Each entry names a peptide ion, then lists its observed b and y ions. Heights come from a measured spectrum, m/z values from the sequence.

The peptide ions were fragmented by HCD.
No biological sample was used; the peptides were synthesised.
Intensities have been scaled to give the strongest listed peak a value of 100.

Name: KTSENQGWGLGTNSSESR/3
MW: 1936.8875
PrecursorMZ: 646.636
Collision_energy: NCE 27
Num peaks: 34
175.119 4 y1
230.150 2 b2
262.151 13 y2
317.182 2 b3
340.154 4 y6 2+
344.667 3 b6 2+
373.177 5 b7 2+
390.678 5 y7 2+
391.194 8 y3
419.188 5 y8 2+
446.225 4 b4
466.217 6 b8 2+
475.731 5 y9 2+
478.226 20 y4
494.728 20 b9 2+
504.241 4 y10 2+
551.270 5 b10 2+
560.267 4 b5
565.258 32 y5
579.781 6 b11 2+
597.281 3 y11 2+
630.304 4 b12 2+
679.301 43 y6
688.326 8 b6
730.842 2 b14 2+
745.348 27 b7
780.348 24 y7
837.370 100 y8
931.427 15 b8
950.454 11 y9
988.448 48 b9
1007.475 31 y10
1101.532 14 b10
1158.554 4 b11

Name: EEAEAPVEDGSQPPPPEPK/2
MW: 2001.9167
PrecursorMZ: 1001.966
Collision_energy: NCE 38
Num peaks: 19
147.113 2 y1
244.166 18 y2
259.092 17 b2
330.130 16 b3
459.172 7 b4
470.261 9 y4
530.209 2 b5
567.314 56 y5
627.262 2 b6
664.366 37 y6
737.365 2 y14 2+
761.419 100 y7
976.510 2 y9
1033.531 11 y10
1148.558 7 y11
1277.601 10 y12
1376.669 3 y13
1473.722 13 y14
1544.759 2 y15

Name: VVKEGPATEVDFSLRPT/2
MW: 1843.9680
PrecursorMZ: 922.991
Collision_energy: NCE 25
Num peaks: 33
199.144 4 b2
217.118 4 y2
327.239 6 b3
373.219 3 y3
456.282 21 b4
486.303 1 y4
513.303 13 b5
573.336 5 y5
610.356 1 b6
666.843 1 y12 2+
681.393 3 b7
695.354 1 y13 2+
720.404 17 y6
759.875 2 y14 2+
782.441 3 b8
814.936 23 b15 2+
823.923 100 y15 2+
835.431 7 y7
863.462 2 b16 2+
873.457 14 y16 2+
911.483 3 b9
934.499 7 y8
1010.552 4 b10
1063.542 7 y9
1125.579 11 b11
1164.589 8 y10
1235.627 2 y11
1272.647 2 b12
1332.679 27 y12
1389.701 38 y13
1472.763 1 b14
1518.743 27 y14
1646.838 4 y15

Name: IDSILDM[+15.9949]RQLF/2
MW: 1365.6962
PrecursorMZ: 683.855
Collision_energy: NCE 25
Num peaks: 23
166.086 15 y1
229.118 39 b2
279.170 27 y2
316.150 47 b3
429.234 40 b4
469.742 12 y7 2+
526.284 5 y8 2+
542.318 13 b5
544.774 53 b9 2+
563.330 10 y4
569.800 18 y9 2+
601.316 43 b10 2+
627.313 4 y10 2+
657.345 5 b6
710.365 24 y5
825.392 69 y6
938.476 100 y7
960.482 6 b8
1051.560 13 y8
1088.541 30 b9
1138.593 25 y9
1201.625 4 b10
1253.620 16 y10

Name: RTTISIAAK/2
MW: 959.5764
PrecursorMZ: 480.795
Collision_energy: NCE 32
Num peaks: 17
147.113 93 y1
218.150 75 y2
258.156 1 b2
280.164 5 b5 2+
289.187 35 y3
336.706 4 b6 2+
359.204 2 b3
372.224 10 b7 2+
402.271 4 y4
472.288 30 b4
489.303 6 y5
559.320 60 b5
672.404 80 b6
703.435 2 y7
743.441 100 b7
804.483 4 y8
814.478 64 b8

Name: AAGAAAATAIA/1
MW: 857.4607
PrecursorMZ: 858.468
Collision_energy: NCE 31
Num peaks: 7
200.103 15 b3
271.140 45 b4
342.177 80 b5
413.214 100 b6
484.251 44 b7
585.299 41 b8
656.336 19 b9

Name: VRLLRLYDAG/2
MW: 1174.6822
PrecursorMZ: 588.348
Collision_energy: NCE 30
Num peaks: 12
256.177 4 b2
262.103 2 y3
319.727 4 b5 2+
376.269 2 b6 2+
457.800 3 b7 2+
482.345 2 b4
515.314 100 b8 2+
538.814 3 y9 2+
550.832 6 b9 2+
694.352 2 y6
807.436 4 y7
920.520 12 y8

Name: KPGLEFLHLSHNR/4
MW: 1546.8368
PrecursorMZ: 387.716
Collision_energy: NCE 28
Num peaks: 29
175.119 9 y1
213.614 5 y3 2+
226.155 6 b2
255.137 13 y6 3+
257.130 4 y4 2+
283.176 7 b3
289.162 17 y2
292.831 5 y7 3+
313.672 11 y5 2+
341.854 6 y8 3+
382.202 100 y6 2+
396.261 17 b4
422.563 1 y10 3+
426.221 15 y3
438.744 26 y7 2+
461.761 2 b8 2+
473.921 80 y12 3+
512.278 31 y8 2+
513.253 78 y4
525.303 17 b5
576.799 28 y9 2+
626.337 66 y5
633.341 15 y10 2+
661.852 60 y11 2+
672.372 12 b6
763.396 23 y6
785.456 3 b7
876.480 5 y7
1023.548 2 y8

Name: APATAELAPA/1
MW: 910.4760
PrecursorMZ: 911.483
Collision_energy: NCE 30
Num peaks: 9
169.097 22 b2
187.108 22 y2
240.134 8 b3
258.145 8 y3
341.182 53 b4
412.219 21 b5
541.262 71 b6
654.346 100 b7
725.383 54 b8

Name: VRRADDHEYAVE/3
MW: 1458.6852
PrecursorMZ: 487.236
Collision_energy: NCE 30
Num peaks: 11
148.060 27 y1
247.129 10 y2
357.188 5 b6 2+
425.718 8 b7 2+
481.229 3 y4
490.239 32 b8 2+
571.771 42 b9 2+
598.342 2 b5
607.289 100 b10 2+
656.823 14 b11 2+
713.369 11 b6

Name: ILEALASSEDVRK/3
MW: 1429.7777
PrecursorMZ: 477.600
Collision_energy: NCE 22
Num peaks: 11
227.175 16 b2
356.218 2 b3
410.712 1 y7 2+
446.230 4 y8 2+
502.772 6 y9 2+
538.291 13 y10 2+
602.812 100 y11 2+
659.354 38 y12 2+
733.384 1 y6
820.416 3 y7
891.453 2 y8

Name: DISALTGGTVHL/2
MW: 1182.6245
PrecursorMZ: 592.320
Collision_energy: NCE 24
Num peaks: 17
229.118 44 b2
269.161 12 y2
316.150 19 b3
368.229 3 y3
387.187 35 b4
399.229 7 y8 2+
478.264 15 y10 2+
500.271 26 b5
526.298 14 y5
526.772 1 b11 2+
583.320 100 y6
601.319 17 b6
658.341 2 b7
684.367 87 y7
797.452 39 y8
868.489 17 y9
955.521 56 y10

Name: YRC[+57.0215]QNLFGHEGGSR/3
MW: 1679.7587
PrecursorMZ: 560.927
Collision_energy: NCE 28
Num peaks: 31
175.119 6 y1
304.634 2 b4 2+
319.172 4 y3
320.172 4 b2
321.651 56 y6 2+
350.162 37 y7 2+
361.656 29 b5 2+
376.194 58 y4
418.198 19 b6 2+
423.696 29 y8 2+
480.238 6 y9 2+
491.732 5 b7 2+
505.237 72 y5
520.243 5 b8 2+
537.260 3 y10 2+
588.772 27 b9 2+
608.261 7 b4
642.295 29 y6
653.293 34 b10 2+
681.304 11 y12 2+
681.804 8 b11 2+
699.317 100 y7
710.315 2 b12 2+
722.304 45 b5
753.831 4 b13 2+
759.355 2 y13 2+
835.388 40 b6
846.385 51 y8
959.469 3 y9
982.456 18 b7
1039.478 31 b8

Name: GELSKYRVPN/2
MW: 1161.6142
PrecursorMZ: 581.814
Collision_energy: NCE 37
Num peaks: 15
187.071 51 b2
230.114 46 y2
300.155 9 b3
387.187 5 b4
388.724 10 y6 2+
417.727 15 b7 2+
432.240 14 y7 2+
485.283 20 y4
488.782 19 y8 2+
648.346 71 y5
776.441 35 y6
834.447 16 b7
863.473 100 y7
933.515 9 b8
976.557 24 y8